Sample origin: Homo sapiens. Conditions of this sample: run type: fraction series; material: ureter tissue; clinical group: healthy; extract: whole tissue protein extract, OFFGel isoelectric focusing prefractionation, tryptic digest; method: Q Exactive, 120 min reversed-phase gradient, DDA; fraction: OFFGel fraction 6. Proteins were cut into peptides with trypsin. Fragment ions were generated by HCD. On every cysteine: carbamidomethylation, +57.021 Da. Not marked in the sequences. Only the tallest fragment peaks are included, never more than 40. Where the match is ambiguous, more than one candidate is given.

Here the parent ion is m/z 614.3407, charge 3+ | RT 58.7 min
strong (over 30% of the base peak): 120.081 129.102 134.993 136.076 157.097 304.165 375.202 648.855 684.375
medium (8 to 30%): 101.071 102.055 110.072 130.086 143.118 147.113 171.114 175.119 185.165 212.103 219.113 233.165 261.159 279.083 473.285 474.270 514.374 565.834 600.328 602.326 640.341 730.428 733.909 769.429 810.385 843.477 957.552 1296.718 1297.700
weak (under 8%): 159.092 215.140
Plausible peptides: {"(carb)-LFAVAPNQNLKEQGLR": "99%"}
Calculated monoisotopic mass: 1839.9955 Da; Explained intensity: 73%; Protein: Collagen alpha-2(VI) chain (COL6A2, P12110); Order taken from the database: N7-Q8, N9-L10, Q13-L15
Fragment assignments: 101.071 is immonium Q, 102.055 is immonium E, 120.081 is immonium F, 129.102 is a1, 143.118 is internal-AV-CO, 157.097 is b1, 171.114 is internal-AV, 175.119 is y1, 212.103 is internal-PN, 219.113 is internal-FA, 304.165 is b2, 375.202 is b3, 473.285 is y4, 474.270 is b4, 600.328 is y10^2, 602.326 is y5, 640.341 is y11-NH3^2, 648.855 is y11^2, 684.375 is y12^2, 730.428 is y6, 733.909 is y13^2, 769.429 is y14^2, 957.552 is y8, 1296.718 is y11